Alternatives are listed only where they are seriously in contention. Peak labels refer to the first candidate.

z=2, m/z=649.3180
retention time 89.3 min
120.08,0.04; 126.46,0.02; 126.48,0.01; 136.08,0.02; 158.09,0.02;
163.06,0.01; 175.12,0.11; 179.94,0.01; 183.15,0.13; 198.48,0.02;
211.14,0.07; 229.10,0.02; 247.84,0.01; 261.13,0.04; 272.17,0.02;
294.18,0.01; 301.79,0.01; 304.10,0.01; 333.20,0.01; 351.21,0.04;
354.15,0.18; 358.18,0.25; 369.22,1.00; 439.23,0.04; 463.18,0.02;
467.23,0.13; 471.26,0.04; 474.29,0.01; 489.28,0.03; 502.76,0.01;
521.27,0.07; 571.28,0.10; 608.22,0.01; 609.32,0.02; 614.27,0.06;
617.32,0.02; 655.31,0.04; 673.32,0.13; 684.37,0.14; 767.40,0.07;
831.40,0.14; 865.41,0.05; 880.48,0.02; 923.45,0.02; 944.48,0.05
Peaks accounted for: 158.09 [y1-NH3], 175.12 [y1], 183.15 [int LP-CO], 211.14 [int LP], 229.10 [a2], 261.13 [int LM[Oxidation]], 272.17 [y2], 351.21 [y3-H2O], 354.15 [b3], 358.18 [int PLM[Oxidation]], 369.22 [y3], 439.23 [a4], 463.18 [int M[Oxidation]LSD], 467.23 [b4], 471.26 [int LPLM[Oxidation]], 489.28 [y9-CH4SO²⁺], 521.27 [y9²⁺], 571.28 [y5], 614.27 [b5], 673.32 [int PLM[Oxidation]LSD], 684.37 [y6], 767.40 [y7-CH4SO], 831.40 [y7], 865.41 [b8-CH4SO], 944.48 [y8]
Shortlist:
#1 C[Pyro-carbamidomethyl]LPLM[Oxidation]LSDPPR: 0.75

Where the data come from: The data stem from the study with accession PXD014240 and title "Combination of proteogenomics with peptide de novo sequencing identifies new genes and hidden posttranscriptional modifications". The sample was sourced from Sordaria macrospora. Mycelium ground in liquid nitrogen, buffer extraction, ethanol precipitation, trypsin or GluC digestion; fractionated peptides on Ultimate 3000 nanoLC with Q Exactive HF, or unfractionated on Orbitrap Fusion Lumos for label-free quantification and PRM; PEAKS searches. Recorded for this sample: strain: R19027 (wild type); genotype: wild type; genome: PRJNA391581; material: mycelium; time: 7 days; medium: BMM liquid medium; method: trypsin digestion, pH 8. The protease used was trypsin.